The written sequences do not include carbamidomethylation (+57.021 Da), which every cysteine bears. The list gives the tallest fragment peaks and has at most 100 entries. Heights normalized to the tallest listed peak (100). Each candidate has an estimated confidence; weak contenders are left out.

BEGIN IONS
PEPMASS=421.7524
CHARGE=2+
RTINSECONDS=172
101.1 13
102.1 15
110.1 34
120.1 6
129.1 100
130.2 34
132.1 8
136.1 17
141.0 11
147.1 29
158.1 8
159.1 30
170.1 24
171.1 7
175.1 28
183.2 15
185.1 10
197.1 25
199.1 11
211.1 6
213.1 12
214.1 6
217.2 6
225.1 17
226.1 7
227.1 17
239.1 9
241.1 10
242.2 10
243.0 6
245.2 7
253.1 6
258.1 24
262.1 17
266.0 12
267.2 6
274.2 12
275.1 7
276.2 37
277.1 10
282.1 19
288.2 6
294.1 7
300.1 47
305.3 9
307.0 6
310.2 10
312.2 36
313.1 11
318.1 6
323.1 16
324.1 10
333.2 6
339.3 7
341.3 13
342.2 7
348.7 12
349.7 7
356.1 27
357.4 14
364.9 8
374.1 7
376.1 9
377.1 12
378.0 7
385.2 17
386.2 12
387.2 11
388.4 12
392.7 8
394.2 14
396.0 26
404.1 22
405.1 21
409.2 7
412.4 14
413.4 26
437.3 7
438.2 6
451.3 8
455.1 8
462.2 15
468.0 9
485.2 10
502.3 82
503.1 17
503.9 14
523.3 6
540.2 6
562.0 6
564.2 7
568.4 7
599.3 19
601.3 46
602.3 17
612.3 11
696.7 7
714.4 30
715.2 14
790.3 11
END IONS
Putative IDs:
1. KIVPEEK [99%]
Modifications: none
Theoretical neutral mass: 841.4909 Da
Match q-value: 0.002
Protein: Isoform 12 of Titin (TTN, Q8WZ42-12)
Protein positions: 11802-11808
Stretches of unproven order: P4-E5
Explained peaks:
| m/z | ion |
|---|---|
| 129.1 | y1-H2O+ |
| 502.3 | y4+ |
| 601.3 | y5+ |
| 276.2 | y2+ |
| 714.4 | y6+ |
| 147.1 | y1+ |
| 225.1 | b2-NH3+ |
| 503.1 | y4+ 13C |
| 602.3 | y5+ 13C |
| 715.2 | y6+ 13C |
| 341.3 | b3+ |
| 101.1 | a1+ |
| 242.2 | b2+ |

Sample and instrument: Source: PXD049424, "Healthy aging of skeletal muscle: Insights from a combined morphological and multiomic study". Taxon: Homo sapiens. Conditions of this sample: material: skeletal muscle biopsy; clinical group: healthy (no neuromuscular disorder); extract: whole tissue protein lysate, tryptic digest. The proteins were cleaved with trypsin. How were the spectra acquired? On Orbitrap Fusion Lumos, using HCD. Fragments were measured at unit resolution, so match them within 0.5 m/z.